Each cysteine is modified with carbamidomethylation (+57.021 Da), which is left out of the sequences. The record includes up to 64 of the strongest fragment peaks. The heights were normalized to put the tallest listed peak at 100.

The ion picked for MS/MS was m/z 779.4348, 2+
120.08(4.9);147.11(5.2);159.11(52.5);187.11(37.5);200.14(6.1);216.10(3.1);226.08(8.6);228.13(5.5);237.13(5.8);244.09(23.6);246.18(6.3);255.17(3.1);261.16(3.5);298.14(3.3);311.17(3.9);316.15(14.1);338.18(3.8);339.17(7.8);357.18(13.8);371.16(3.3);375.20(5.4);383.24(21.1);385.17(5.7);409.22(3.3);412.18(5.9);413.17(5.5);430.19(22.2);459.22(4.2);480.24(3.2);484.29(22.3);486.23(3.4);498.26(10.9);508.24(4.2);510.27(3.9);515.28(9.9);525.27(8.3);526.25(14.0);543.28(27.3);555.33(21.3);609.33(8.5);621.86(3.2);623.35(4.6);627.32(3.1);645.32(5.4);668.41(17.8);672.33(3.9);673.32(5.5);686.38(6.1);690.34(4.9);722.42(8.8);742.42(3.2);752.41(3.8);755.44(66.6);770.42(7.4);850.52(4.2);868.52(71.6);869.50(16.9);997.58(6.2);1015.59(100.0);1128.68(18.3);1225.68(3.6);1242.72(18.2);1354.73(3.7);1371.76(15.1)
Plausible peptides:
- SVENLFLSLATHVK | 0.99
PTMs: none; Chemical formula: C71H116N18O21; Calculated monoisotopic mass: 1556.8562 Da; Precursor error: -0.8 ppm; Share of listed intensity explained: 86%; Bond coverage: 12 of 13; Order not fixed by the main ion series: S1-V2
Assigned peaks:
immonium F 120.08
y1 147.11
a2 159.11
b2 187.11
int NL-CO 200.14
int EN-CO 216.10
int EN-H2O 226.08
int NL 228.13
int HV 237.13
int EN 244.09
y2 246.18
int LF 261.16
b3-H2O 298.14
b3 316.15
int THV 338.18
int ENL-H2O 339.17
int ENL 357.18
int NLF 375.20
y3 383.24
b4-H2O 412.18
b4-NH3 413.17
b4 430.19
y4 484.29
a5 515.28
b5-H2O 525.27
b5-NH3 526.25
b5 543.28
y5 555.33
y11²⁺ 621.86
y6 668.41
b6-H2O 672.33
b6-NH3 673.32
y12²⁺ 686.38
b6 690.34
y7 755.44
y8-H2O 850.52
y8 868.52
y9-H2O 997.58
y9 1015.59
y10 1128.68
y11 1242.72
y12-NH3 1354.73
y12 1371.76

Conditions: Ions fragmented via HCD. The peptides are synthetic standards.